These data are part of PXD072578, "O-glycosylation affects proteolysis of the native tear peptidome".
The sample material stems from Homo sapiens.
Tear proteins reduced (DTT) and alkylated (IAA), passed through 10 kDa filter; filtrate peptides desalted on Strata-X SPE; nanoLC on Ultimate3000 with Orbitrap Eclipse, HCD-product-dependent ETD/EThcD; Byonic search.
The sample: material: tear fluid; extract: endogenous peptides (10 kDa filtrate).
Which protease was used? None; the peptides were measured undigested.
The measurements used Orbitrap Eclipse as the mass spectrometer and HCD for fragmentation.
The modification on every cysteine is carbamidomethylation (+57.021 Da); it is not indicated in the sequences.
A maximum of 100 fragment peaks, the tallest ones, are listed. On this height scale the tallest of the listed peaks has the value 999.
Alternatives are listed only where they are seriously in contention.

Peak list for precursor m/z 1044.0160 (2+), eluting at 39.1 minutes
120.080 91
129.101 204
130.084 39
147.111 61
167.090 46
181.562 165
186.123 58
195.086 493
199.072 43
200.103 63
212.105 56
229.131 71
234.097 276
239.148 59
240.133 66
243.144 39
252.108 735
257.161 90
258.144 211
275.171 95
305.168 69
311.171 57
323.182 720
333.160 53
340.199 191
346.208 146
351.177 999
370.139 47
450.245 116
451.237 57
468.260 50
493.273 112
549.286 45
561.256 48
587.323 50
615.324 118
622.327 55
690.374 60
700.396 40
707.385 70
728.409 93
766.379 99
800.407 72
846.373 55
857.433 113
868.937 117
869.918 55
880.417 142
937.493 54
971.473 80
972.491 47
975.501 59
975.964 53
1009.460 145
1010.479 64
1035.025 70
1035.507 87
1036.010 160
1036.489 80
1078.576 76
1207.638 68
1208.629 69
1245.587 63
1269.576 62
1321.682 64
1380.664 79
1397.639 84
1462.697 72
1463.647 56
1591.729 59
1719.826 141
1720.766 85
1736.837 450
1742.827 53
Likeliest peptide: HGGVPGGKQFIENGSEFAQK, 99%
Elemental formula: C92H139N27O29 | Monoisotopic mass: 2086.0232 Da | Intensity explained: 73% | Order not fixed by the main ion series: P5-K8, Q9-I11, G14-S15
Peak assignments: [(120.08, "imm. F"), (130.08, "y1-NH3"), (147.11, "y1"), (167.09, "a2"), (186.12, "internal GK"), (195.09, "b2"), (200.10, "internal AQ"), (212.11, "internal PGG"), (234.10, "b3-H2O"), (243.14, "internal GGK"), (252.11, "b3"), (257.16, "y2-H2O"), (258.14, "y2-NH3"), (275.17, "y2"), (311.17, "internal GGVP"), (323.18, "a4"), (340.20, "internal PGGK"), (346.21, "y3"), (351.18, "b4"), (468.26, "internal PGGKQ"), (493.27, "y4"), (615.32, "internal PGGKQF"), (622.33, "y5"), (690.37, "b8"), (766.38, "y7"), (800.41, "b9-H2O"), (868.94, "y16^2"), (880.42, "y8"), (975.50, "y19^2"), (1009.46, "y9"), (1035.03, "p-H2O^2"), (1035.51, "p-NH3^2"), (1036.01, "p-NH3^2+i"), (1078.58, "b11"), (1207.64, "b12"), (1321.68, "b13"), (1380.66, "y12-NH3"), (1719.83, "y16-NH3"), (1736.84, "y16")]